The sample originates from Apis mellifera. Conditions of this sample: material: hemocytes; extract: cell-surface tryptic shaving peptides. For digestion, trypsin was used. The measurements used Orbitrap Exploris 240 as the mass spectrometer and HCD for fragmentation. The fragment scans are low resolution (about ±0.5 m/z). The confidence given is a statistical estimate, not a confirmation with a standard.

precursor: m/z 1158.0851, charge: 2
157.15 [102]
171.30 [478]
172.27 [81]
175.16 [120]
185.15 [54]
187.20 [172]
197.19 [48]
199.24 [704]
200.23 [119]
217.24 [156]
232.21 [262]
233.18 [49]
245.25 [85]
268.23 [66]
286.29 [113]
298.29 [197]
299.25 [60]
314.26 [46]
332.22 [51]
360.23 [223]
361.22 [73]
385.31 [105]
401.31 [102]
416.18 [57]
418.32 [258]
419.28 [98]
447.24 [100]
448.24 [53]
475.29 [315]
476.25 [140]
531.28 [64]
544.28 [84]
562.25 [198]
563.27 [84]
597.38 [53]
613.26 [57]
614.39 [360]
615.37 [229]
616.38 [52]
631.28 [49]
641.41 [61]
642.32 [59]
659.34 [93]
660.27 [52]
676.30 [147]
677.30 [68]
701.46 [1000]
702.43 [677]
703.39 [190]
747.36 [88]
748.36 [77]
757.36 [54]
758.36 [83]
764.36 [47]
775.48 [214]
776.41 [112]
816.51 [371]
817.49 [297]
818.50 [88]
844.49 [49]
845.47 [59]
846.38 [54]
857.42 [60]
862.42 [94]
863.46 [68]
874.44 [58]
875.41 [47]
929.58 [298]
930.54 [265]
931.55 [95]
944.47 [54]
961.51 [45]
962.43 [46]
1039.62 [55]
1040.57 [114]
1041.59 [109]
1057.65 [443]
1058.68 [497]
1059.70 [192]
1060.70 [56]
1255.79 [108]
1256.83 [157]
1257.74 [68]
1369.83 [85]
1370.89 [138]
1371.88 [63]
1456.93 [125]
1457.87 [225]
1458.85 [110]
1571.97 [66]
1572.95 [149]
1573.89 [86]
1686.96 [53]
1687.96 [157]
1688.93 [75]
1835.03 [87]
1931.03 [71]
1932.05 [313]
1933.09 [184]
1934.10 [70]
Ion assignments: 175.16 (y1+) | 232.21 (y2+) | 418.32 (y3+) | 614.39 (y5+) | 701.46 (y6+) | 816.51 (y7+) | 929.58 (y8+) | 1057.65 (y9+) | 1255.79 (y11+) | 1369.83 (y12+) | 1456.93 (y13+) | 1571.97 (y14+) | 1686.96 (y15+) | 1931.03 (y17+) | 199.24 (b2+) | 298.29 (b3+) | 385.31 (b4+) | 157.15 (y1-H2O+) | 401.31 (y3-NH3+) | 597.38 (y5-NH3+) | 1039.62 (y9-H2O+) | 1040.57 (y9-NH3+) | 171.30 (a2+) | 419.28 (y3+ isotope)
Match: VVVSPFDDSNVVQIDSPVWGR, 0.99
PTMs: none; Monoisotopic mass: 2314.1594 Da; Matched intensity: 38%; From protein: Hexamerin 70b (Hex70b, Q6J4Q1); Residues: 618-638; Neutral mass: 2314.156 Da; Residues the ladder does not order: P5-F6, P17-V18